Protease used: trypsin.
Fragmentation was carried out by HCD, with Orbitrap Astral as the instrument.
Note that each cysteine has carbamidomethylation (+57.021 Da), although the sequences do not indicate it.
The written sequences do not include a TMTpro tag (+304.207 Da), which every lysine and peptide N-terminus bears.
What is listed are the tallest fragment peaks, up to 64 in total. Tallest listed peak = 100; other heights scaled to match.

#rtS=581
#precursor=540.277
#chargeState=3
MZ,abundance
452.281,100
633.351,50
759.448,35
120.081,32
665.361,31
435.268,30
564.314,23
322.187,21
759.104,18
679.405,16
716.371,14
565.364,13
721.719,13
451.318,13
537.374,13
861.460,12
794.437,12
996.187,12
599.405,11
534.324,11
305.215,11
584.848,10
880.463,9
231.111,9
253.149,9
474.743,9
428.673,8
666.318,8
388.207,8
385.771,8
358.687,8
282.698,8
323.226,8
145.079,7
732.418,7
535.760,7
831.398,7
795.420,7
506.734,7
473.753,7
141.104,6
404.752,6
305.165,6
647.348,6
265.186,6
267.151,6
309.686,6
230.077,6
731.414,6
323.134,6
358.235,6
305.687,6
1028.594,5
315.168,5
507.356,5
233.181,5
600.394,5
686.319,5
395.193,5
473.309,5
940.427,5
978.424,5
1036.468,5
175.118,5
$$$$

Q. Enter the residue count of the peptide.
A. 10 residues in total.

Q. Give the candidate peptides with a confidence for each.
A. FINDCTELFR [0.99]

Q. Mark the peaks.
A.
452.281 → b1
120.081 → immonium F
665.361 → y5
435.268 → y3
564.314 → y4
322.187 → y2
679.405 → b3
565.364 → b2
537.374 → a2
794.437 → b4
305.215 → intact tag
305.165 → y2-NH3
647.348 → y5-H2O
230.077 → internal ND
940.427 → y7
1036.468 → y8-H2O
175.118 → y1